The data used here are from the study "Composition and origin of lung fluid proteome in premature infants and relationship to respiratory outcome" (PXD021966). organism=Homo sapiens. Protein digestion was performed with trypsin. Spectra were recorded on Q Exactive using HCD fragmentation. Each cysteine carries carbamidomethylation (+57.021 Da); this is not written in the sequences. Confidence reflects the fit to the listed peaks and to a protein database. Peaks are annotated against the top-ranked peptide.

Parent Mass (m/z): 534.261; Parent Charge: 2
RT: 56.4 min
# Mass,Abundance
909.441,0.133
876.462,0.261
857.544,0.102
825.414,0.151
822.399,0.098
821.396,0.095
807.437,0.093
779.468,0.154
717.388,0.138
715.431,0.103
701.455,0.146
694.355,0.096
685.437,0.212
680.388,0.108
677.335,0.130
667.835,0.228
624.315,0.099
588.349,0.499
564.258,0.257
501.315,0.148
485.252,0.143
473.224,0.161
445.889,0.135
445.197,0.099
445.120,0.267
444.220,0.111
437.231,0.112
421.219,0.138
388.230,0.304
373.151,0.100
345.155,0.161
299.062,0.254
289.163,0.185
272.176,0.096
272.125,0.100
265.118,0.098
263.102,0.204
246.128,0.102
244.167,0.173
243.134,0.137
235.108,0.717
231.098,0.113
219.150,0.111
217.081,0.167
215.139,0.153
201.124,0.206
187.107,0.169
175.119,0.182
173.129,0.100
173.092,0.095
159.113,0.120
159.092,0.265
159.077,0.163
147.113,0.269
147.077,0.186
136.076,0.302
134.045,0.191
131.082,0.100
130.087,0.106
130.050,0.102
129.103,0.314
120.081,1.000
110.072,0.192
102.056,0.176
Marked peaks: 159.092 imm W; 110.072 imm H; 134.045 y1; 102.056 imm E; 159.077 b2; 345.155 b3; 473.224 y4; 909.441 y7; 131.082 a2; 822.399 b7 iso1; 821.396 b7
What it could be:
1. GTWIHPEID - 0.55
Observed mass: 1066.507 Da